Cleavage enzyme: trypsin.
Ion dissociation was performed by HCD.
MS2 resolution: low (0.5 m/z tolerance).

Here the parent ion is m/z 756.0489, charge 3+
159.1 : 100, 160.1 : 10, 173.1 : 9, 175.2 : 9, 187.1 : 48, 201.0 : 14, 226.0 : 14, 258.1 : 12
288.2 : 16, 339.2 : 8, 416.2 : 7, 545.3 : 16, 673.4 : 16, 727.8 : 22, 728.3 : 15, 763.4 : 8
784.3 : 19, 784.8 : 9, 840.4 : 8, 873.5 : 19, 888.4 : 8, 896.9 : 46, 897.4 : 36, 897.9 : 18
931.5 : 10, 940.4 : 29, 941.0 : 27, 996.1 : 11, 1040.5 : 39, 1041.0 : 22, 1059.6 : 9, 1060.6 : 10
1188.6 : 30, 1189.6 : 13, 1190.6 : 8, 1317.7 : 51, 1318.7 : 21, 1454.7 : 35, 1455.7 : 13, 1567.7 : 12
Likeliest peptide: SVAESPQLHEEE(+57.02)SLKEQLR (leaning); alternatively SVAESPQLHEE(+57.02)ESLKEQLR (doubtful)
Localization is not certain.
Neutral mass: 2265.125 Da
Matched peaks (first sequence): 175.2 is y1, 288.2 is y2, 416.2 is y3, 545.3 is y4, 673.4 is y5, 873.5 is y7, 1059.6 is y8, 1188.6 is y9, 1317.7 is y10, 1454.7 is y11, 727.8 is y11++, 1567.7 is y12, 784.3 is y12++, 896.9 is y14++, 940.4 is y15++, 1040.5 is y17++, 187.1 is b2, 258.1 is b3, 840.4 is y13-NH3++, 996.1 is y16-H2O++, 159.1 is a2, 931.5 is b9-H2O or y15-H2O++, 1318.7 is y10 isotope, 1455.7 is y11 isotope